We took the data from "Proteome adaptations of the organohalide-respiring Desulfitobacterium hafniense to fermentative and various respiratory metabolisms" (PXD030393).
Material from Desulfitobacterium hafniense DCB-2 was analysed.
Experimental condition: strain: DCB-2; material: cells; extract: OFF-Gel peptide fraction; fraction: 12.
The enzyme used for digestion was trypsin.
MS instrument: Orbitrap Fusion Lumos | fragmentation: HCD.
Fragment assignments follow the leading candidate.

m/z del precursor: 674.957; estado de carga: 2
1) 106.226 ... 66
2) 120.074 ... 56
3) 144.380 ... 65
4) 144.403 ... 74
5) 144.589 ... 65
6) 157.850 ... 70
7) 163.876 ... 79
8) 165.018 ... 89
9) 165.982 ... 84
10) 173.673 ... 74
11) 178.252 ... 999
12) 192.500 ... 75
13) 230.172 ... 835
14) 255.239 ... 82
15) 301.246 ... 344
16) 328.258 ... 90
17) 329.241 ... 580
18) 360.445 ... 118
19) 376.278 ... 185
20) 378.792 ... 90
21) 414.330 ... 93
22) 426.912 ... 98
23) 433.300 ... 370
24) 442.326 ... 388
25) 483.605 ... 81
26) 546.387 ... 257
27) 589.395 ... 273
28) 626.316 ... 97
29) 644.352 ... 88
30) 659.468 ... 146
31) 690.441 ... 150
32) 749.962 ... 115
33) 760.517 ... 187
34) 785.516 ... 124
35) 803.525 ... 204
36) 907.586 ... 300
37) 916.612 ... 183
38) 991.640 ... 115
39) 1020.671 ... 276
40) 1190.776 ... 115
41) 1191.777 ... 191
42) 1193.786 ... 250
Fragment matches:
- 230.17: whole tag
- 301.25: a1
- 329.24: b1
- 376.28: y1
- 414.33: a2
- 433.30: y2
- 442.33: b2
- 546.39: y3
- 589.40: b3
- 659.47: y4
- 690.44: b4
- 760.52: y5
- 785.52: b5-H2O
- 803.53: b5
- 907.59: y6
- 916.61: b6
- 1020.67: y7
Peptide call: [TMT6plex]-VIFTLIGK[TMT6plex]
ID confidence: 0.99
Monoisotopic mass: 1347.8896 Da | Intensity explained: 60% | Bond coverage: 7 of 7 | Protein: CRISPR-associated endonuclease Cas1 (cas1, Q24TT9) | Position in protein: 248-255 | Organism: Desulfitobacterium hafniense | Measured neutral mass: 1347.899 Da